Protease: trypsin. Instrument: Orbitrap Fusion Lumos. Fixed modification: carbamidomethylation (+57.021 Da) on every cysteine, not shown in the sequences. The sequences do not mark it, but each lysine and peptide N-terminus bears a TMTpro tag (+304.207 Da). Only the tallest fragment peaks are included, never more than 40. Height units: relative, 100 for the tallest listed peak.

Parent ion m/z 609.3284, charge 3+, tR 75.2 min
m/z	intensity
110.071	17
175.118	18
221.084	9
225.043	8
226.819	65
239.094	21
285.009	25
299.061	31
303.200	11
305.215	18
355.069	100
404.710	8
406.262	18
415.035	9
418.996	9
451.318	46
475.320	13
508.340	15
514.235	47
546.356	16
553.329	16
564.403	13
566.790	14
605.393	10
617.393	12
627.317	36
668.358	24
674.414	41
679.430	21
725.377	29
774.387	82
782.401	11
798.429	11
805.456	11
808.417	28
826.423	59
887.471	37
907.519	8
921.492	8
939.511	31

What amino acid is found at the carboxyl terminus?
R (arginine).

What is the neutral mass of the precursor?
1824.963 Da, obtained as 3 × (m/z − 1.00728).

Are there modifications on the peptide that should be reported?
Affirmative: deamidation on N3.

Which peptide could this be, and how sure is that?
TFN(deam)GTIIFISHDR
Conf.: very high, 99%

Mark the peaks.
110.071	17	immonium H
175.118	18	y1
221.084	9	unknown
225.043	8	unknown
226.819	65	unknown
239.094	21	unknown
285.009	25	unknown
299.061	31	unknown
303.200	11	unknown
305.215	18	intact tag
355.069	100	unknown
404.710	8	unknown
406.262	18	b1
415.035	9	unknown
418.996	9	unknown
451.318	46	unknown
475.320	13	unknown
508.340	15	unknown
514.235	47	y4
546.356	16	unknown
553.329	16	b2
564.403	13	unknown
566.790	14	unknown
605.393	10	unknown
617.393	12	unknown
627.317	36	y5
668.358	24	b3
674.414	41	unknown
679.430	21	unknown
725.377	29	b4
774.387	82	y6
782.401	11	unknown
798.429	11	a5
805.456	11	unknown
808.417	28	b5-H2O
826.423	59	b5
887.471	37	y7
907.519	8	unknown
921.492	8	b6-H2O
939.511	31	b6

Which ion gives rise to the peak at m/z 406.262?
Peak at m/z 406.262, assigned b1: the first residue (T), charge 1+.

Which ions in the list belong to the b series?
b1, b2, b3, b4, b5 and b6.

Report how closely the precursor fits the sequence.
Since the calculated m/z is 609.3304, the error works out to -3.3 ppm.